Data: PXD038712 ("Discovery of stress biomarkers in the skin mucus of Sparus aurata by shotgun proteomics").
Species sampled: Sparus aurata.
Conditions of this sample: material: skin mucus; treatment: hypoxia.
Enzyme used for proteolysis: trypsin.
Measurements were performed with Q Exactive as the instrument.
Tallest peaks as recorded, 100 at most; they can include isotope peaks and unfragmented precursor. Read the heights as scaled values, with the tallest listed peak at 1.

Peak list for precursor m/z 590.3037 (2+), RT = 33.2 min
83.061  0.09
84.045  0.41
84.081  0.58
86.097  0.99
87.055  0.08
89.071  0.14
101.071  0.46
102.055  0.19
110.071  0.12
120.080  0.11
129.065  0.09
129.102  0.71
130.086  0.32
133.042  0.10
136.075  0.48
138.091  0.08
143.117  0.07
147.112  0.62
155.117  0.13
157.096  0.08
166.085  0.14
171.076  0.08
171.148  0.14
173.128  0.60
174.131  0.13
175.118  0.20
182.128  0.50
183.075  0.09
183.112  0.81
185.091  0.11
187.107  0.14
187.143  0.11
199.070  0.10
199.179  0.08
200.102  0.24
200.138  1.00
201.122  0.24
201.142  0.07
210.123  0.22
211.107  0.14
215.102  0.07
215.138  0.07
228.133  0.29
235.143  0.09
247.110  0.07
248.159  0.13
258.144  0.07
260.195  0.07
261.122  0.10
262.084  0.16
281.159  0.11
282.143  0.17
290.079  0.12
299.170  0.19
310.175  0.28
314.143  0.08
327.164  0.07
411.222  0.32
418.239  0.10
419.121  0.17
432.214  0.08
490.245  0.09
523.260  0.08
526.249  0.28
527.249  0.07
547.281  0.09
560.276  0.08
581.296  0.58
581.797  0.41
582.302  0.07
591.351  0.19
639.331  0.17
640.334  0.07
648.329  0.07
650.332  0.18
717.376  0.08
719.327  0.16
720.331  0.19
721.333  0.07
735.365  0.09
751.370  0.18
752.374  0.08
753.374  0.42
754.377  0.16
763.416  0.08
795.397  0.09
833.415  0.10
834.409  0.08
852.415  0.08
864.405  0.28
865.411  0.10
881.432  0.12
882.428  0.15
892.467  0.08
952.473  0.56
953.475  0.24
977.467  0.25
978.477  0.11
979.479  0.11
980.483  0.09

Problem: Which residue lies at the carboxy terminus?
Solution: Residue: lysine (K).

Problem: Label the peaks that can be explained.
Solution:
  84.045 imm(Q-NH3)
  84.081 imm(K-NH3)
  86.097 imm(L/I)
  87.055 imm(N)
  101.071 a1
  129.102 y1-H2O
  130.086 y1-NH3
  136.075 imm(Y)
  147.112 y1
  200.102 internal-AQ
  200.138 a2
  201.142 a2 isotope
  210.123 b2-H2O
  211.107 b2-NH3
  228.133 b2
  281.159 b3-H2O
  282.143 b3-NH3
  299.170 b3
  310.175 y2
  314.143 internal-AQN
  411.222 y3
  432.214 y7-H2O^2
  523.260 b5-H2O
  526.249 y4
  527.249 y4 isotope
  581.296 precursor-H2O^2
  581.797 precursor-H2O^2 isotope
  582.302 precursor-H2O^2 2nd isotope
  639.331 y5
  640.334 y5 isotope
  735.365 y6-H2O
  751.370 b7-H2O
  752.374 b7-H2O isotope
  753.374 y6
  754.377 y6 isotope
  852.415 b8-H2O
  864.405 y7-NH3
  865.411 y7-NH3 isotope
  881.432 y7
  952.473 y8
  953.475 y8 isotope

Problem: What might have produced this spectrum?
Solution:
- QVAQNLDTYK - 99%